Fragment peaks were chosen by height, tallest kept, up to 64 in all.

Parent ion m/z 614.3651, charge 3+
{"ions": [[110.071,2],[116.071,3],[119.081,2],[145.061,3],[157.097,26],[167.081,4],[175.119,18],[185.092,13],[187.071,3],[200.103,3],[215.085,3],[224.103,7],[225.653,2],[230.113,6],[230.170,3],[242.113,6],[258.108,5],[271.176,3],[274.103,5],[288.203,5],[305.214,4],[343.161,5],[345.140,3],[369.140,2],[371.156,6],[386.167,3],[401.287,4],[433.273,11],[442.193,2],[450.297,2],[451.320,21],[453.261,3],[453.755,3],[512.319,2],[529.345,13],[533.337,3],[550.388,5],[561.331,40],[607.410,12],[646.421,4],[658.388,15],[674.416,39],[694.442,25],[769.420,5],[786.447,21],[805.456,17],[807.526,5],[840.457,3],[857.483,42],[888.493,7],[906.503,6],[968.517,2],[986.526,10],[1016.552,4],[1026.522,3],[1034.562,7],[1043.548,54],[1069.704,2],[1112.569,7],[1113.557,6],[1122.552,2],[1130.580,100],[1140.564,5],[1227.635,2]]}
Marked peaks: 451.320 [y1] | 550.388 [y2] | 607.410 [y3] | 694.442 [y4] | 807.526 [y5] | 433.273 [b1] | 561.331 [b2] | 674.416 [b3] | 805.456 [b4] | 906.503 [b5] | 1034.562 [b6] | 888.493 [b5-H2O] | 1016.552 [b6-H2O] | 533.337 [a2] | 646.421 [a3] | 305.214 [whole tag]
Call: [TMTpro]-QQLMTQISGVK[TMTpro], secure
Molecular formula: C68[13C]14H143N17[15N]4O23S
Theoretical neutral mass: 1840.0737 Da
Error: -0.2 ppm
Bond coverage: 10 of 10
Residues the ladder does not order: none

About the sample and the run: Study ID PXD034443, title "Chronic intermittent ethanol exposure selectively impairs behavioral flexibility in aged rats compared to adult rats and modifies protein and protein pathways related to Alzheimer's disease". The sample was obtained from Rattus norvegicus. The sample was digested using trypsin. Instrument = Q Exactive HF.